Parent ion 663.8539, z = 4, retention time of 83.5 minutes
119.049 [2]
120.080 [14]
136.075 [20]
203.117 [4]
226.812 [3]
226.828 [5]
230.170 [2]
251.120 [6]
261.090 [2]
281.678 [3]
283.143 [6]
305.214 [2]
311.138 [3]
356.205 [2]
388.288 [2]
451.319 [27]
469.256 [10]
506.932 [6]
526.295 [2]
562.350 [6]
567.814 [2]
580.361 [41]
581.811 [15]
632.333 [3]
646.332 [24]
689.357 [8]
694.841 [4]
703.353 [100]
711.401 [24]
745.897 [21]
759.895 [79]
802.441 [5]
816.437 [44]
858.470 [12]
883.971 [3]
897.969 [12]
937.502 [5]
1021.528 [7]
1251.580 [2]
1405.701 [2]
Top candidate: [TMTpro]-RYPSEPQENLLYFMEK[TMTpro] (99%)
Theoretical neutral mass: 2651.3915 Da
Precursor mass error: -1.9 ppm
Intensity explained: 90%
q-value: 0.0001
Neutral mass: 2651.386 Da
Residues the ladder does not order: R1-E5, P6-Q7
Matched peaks: {"F immonium": 120.080, "Y immonium": 136.075, "ME internal": 261.090, "y2-H2O^2": 281.678, "YF-CO internal": 283.143, "intact tag": 305.214, "YF internal": 311.138, "y3^2": 356.205, "y1": 451.319, "b5^2": 469.256, "y2-H2O": 562.350, "y6^2": 567.814, "y2": 580.361, "b7^2": 581.811, "b8^2": 646.332, "b9-NH3^2": 694.841, "b9^2": 703.353, "y3": 711.401, "y9^2": 745.897, "b10^2": 759.895, "b11^2": 816.437, "y4": 858.470, "b12^2": 897.969, "b5": 937.502, "y5": 1021.528, "b9": 1405.701}

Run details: Digestion: trypsin. Data acquired on Orbitrap Fusion Lumos.